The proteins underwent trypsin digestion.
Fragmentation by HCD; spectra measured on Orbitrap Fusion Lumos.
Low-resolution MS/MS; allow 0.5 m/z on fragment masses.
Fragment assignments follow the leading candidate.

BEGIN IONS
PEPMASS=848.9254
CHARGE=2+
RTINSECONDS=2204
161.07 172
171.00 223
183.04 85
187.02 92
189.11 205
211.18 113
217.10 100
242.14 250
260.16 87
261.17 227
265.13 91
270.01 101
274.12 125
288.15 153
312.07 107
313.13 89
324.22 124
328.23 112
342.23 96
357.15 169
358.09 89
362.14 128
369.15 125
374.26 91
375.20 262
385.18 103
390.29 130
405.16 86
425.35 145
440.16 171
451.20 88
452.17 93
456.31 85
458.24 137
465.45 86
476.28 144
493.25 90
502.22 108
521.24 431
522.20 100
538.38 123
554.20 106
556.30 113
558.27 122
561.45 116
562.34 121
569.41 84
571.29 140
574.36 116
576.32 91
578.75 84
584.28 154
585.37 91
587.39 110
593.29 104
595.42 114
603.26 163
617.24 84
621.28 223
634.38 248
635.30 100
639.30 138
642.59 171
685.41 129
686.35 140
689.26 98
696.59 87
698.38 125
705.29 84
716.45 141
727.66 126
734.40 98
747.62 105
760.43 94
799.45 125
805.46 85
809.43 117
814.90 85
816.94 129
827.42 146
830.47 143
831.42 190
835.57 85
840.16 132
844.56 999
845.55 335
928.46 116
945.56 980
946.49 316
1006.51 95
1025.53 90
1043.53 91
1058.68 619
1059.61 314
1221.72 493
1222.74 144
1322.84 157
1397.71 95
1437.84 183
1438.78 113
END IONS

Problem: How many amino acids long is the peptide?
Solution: Length: 15 residues.

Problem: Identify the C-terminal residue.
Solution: Lysine, written K.

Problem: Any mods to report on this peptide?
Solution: No modifications to list.

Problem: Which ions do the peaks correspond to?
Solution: a2 (161.07), b2 (189.11), b3-18 (242.14), b3 (260.16), y2 (261.17), b4-18 (357.15), b4 (375.20), y3 (390.29), b5-18 (458.24), b5 (476.28), y4 (521.24), y4+i (522.20), b6-18 (621.28), y5 (634.38), y5+i (635.30), b6 (639.30), b7-18 (734.40), precursor-18^2 (840.16), y7 (844.56), y7+i (845.55), y8 (945.56), y8+i (946.49), y9 (1058.68), y9+i (1059.61), y10 (1221.72), y10+i (1222.74), y11 (1322.84), y12 (1437.84), y12+i (1438.78)

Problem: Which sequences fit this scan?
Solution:
* TSADTYITPLIMENK (0.99)

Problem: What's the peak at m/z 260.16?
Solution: The peak at m/z 260.16 is b3: the first 3 residues (TSA), charge 1+.

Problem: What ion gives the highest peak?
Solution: m/z 844.56 = y7; the last 7 residues (PLIMENK), charge 1+.

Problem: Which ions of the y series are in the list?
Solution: y2, y3, y4, y5, y7, y8, y9, y10, y11 and y12.